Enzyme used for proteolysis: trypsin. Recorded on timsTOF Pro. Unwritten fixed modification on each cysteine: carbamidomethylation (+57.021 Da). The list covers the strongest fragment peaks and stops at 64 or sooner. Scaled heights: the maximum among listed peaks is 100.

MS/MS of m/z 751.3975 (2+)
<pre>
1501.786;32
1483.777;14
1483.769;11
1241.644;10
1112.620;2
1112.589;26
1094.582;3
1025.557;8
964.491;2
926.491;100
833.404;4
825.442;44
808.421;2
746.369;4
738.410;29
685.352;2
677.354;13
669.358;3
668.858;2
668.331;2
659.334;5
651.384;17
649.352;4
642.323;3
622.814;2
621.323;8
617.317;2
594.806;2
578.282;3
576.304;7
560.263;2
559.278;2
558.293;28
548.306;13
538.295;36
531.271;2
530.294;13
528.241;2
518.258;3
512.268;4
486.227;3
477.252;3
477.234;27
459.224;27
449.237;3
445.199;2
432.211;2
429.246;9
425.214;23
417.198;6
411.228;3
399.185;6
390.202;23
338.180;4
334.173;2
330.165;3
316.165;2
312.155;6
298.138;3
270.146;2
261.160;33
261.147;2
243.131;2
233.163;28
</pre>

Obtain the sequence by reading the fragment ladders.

The precursor sits at m/z 751.3975 with charge 2+, so the neutral mass is 1500.780 Da.

y series | from C-terminus | start H2O + H+ (19.018):
y2 338.180: +319.162 = a gap consistent with R + Y
y3 425.214: +87.034 = S
y4 538.295: +113.081 = L/I
y5 651.384: +113.089 = L/I
y6 738.410: +87.026 = S
y7 825.442: +87.032 = S
y8 926.491: +101.049 = T
y9 1025.557: +99.066 = V
y10 1112.589: +87.032 = S
y11 1241.644: +129.055 = E
What is left from the last y ion to MH+: 260.14 = a gap consistent with F + L/I

b ladder, starting at 1.007 for a proton, read from the N-terminus:
b2 261.160: +260.153 = a gap consistent with F + L/I
b3 390.202: +129.042 = E
b4 477.234: +87.032 = S
b5 576.304: +99.070 = V
b6 677.354: +101.050 = T
b ion 964.491: +287.137 = a gap consistent with M + R, or T + W

What the steps support is (260.153 Da)ESVTSSLLS(319.162 Da); they leave the rest open. I and L are not distinguished.

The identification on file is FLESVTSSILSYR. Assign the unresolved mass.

260.153: FL, 260.152 by calculation
319.162: YR, 319.164 by calculation
Calculated mass 1500.782 Da; observed 1500.780 Da.

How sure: 99%
Marked peaks: 233.163: a2 | 243.131: int. LE | 261.160: b2 | 312.155: int. LES-H2O | 330.165: int. LES | 338.180: y2 | 390.202: b3 | 417.198: int. ESVT | 425.214: y3 | 449.237: a4 | 459.224: b4-H2O | 477.234: b4 | 538.295: y4 | 548.306: a5 | 558.293: b5-H2O | 576.304: b5 | 621.323: y11^2 | 649.352: a6 | 651.384: y5 | 659.334: b6-H2O | 668.858: y12-H2O^2 | 669.358: y12-NH3^2 | 677.354: b6 | 738.410: y6 | 746.369: b7-H2O | 808.421: y7-NH3 | 825.442: y7 | 833.404: b8-H2O | 926.491: y8 | 964.491: b9 | 1025.557: y9 | 1094.582: y10-H2O | 1112.589: y10 | 1241.644: y11 | 1501.786: p